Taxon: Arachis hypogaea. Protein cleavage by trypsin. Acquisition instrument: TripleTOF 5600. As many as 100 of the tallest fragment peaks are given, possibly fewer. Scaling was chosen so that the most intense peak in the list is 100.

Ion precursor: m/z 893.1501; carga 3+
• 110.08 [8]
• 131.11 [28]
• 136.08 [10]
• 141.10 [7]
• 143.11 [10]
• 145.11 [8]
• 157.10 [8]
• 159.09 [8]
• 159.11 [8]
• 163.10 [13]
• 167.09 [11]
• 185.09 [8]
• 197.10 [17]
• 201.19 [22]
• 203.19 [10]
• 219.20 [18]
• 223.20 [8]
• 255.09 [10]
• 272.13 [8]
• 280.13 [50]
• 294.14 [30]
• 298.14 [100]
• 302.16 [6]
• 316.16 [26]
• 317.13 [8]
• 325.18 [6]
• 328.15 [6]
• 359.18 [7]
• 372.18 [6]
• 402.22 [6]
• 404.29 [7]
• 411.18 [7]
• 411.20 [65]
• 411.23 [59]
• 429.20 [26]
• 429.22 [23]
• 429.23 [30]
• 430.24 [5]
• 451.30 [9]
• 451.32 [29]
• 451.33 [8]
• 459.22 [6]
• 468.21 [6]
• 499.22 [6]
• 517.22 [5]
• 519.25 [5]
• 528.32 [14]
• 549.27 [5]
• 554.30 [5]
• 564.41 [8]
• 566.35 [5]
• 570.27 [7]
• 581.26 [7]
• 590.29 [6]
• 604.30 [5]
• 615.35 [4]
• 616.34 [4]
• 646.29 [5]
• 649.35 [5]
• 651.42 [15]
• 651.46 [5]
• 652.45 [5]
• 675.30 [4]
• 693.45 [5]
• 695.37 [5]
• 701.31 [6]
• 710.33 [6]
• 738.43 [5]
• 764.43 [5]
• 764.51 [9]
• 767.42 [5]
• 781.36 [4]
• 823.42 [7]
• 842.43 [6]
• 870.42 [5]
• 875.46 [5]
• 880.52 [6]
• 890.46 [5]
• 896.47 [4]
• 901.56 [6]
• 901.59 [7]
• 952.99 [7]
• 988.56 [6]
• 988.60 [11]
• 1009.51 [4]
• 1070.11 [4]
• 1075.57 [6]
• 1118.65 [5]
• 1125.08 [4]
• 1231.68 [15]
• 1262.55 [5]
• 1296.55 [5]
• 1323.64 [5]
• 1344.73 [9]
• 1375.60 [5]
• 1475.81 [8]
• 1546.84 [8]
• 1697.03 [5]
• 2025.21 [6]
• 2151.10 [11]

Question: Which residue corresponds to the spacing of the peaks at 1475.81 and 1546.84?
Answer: A difference of 71.03 is observed; it matches alanine (A), residue mass 71.04.

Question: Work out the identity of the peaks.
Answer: 451.32 = y1 | 764.51 = y4 | 901.59 = y5 | 451.30 = y5^2 | 988.60 = y6 | 1231.68 = y8 | 616.34 = y8^2 | 1475.81 = y10 | 738.43 = y10^2 | 1546.84 = y11 | 1075.57 = y18^2 | 1125.08 = y19^2 | 316.16 = b3 | 429.23 = b4 | 615.35 = b6 | 298.14 = b3-H2O | 411.23 = b4-H2O | 317.13 = internal AGGM

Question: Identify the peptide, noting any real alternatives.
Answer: [Acetyl]-ATTLVSSAGGMLAMLNESHLSLK[iTRAQ8plex] (prob. 0.99)

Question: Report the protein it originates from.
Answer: 26S proteasome non-ATPase regulatory subunit 1 homolog (Ahy_B03g062436, A0A444ZUD7), residues 2 to 24 (other genes whose proteins hold it: 1).

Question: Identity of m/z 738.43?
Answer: m/z 738.43: y10^2, the last 10 residues (MLNESHLSLK), charge 2+.